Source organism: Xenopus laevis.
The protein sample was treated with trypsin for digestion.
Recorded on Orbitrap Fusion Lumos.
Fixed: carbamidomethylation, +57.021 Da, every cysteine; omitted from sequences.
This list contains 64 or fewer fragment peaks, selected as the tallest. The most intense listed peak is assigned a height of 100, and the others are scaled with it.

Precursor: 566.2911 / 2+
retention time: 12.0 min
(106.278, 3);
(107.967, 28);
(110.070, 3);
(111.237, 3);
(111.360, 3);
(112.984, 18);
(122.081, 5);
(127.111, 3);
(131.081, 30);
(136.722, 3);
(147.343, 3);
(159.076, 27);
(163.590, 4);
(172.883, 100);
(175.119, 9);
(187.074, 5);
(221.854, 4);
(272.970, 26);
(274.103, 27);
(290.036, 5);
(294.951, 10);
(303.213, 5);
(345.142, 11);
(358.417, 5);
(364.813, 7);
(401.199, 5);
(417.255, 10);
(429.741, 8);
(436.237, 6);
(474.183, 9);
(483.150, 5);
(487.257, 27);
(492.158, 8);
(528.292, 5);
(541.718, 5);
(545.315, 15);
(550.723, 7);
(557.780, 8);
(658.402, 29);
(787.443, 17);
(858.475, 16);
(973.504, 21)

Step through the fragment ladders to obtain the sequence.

With a charge of 2+, the precursor at m/z 566.2911 amounts to 1130.568 Da as a neutral molecule.

Take water plus a proton (19.018) as the start and read the y series from the C-terminus:
y1 175.119: +156.101 = R
y2 303.213: +128.094 = K
y3 417.255: +114.042 = N
y4 545.315: +128.060 = Q
y5 658.402: +113.087 = L/I
y6 787.443: +129.041 = E
y7 858.475: +71.032 = A
y8 973.504: +115.029 = D
Difference between MH+ and the last y ion: 158.07 = a gap, perhaps A + S, or G + T

b series read N-terminus first; origin at a proton (1.007):
b2 159.076: +158.069 = a gap, perhaps A + S, or G + T
b3 274.103: +115.027 = D
b4 345.142: +71.039 = A
b5 474.183: +129.041 = E

Result: <gap 158.069>DAELQNKR, incomplete where a mass is shown. L is written for L/I.

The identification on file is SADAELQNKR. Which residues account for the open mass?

158.069 = SA (calculated 158.069)
Whole peptide: calculated 1130.568 Da, measured 1130.568.

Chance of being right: 0.99
Interpreted peaks: {"131.081": "a_2", "159.076": "b_2", "175.119": "y_1", "274.103": "b_3", "303.213": "y_2", "345.142": "b_4", "417.255": "y_3", "429.741": "y_7(2+)", "474.183": "b_5", "487.257": "y_8(2+)", "528.292": "y_4-17", "545.315": "y_4", "557.780": "parent-17(2+)", "658.402": "y_5", "787.443": "y_6", "858.475": "y_7", "973.504": "y_8"}